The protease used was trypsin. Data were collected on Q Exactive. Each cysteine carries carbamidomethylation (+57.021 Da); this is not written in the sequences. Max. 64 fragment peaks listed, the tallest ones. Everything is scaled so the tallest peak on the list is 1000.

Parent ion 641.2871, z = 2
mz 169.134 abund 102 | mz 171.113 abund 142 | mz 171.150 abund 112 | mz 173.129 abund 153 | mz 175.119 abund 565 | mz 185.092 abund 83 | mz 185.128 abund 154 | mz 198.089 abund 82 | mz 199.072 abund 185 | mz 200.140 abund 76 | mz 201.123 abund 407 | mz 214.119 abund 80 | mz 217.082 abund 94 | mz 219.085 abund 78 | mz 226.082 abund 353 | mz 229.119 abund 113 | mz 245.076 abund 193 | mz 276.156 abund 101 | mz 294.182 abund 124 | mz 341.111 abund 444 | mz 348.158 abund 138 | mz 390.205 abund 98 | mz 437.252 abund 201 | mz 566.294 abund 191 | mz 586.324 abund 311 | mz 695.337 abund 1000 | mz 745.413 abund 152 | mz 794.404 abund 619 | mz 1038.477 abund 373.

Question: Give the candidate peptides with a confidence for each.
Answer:
1. ENDEVEEYVR	0.99

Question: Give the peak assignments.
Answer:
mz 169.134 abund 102 [unknown] | mz 171.113 abund 142 [unknown] | mz 171.150 abund 112 [unknown] | mz 173.129 abund 153 [unknown] | mz 175.119 abund 565 [y1+] | mz 185.092 abund 83 [unknown] | mz 185.128 abund 154 [unknown] | mz 198.089 abund 82 [unknown] | mz 199.072 abund 185 [unknown] | mz 200.140 abund 76 [unknown] | mz 201.123 abund 407 [EV-CO internal] | mz 214.119 abund 80 [unknown] | mz 217.082 abund 94 [DE-CO internal] | mz 219.085 abund 78 [unknown] | mz 226.082 abund 353 [b2-H2O+] | mz 229.119 abund 113 [EV internal] | mz 245.076 abund 193 [DE internal] | mz 276.156 abund 101 [unknown] | mz 294.182 abund 124 [unknown] | mz 341.111 abund 444 [b3-H2O+] | mz 348.158 abund 138 [unknown] | mz 390.205 abund 98 [unknown] | mz 437.252 abund 201 [y3+] | mz 566.294 abund 191 [y4+] | mz 586.324 abund 311 [unknown] | mz 695.337 abund 1000 [y5+] | mz 745.413 abund 152 [unknown] | mz 794.404 abund 619 [y6+] | mz 1038.477 abund 373 [y8+].

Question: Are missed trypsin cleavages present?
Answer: None.

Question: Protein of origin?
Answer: ABC transporter (THAPSDRAFT_268766, B8C0B8, Thalassiosira pseudonana), residues 258 to 267.

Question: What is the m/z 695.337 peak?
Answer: The signal at m/z 695.337 corresponds to y5+, namely the last 5 residues (EEYVR), charge 1+.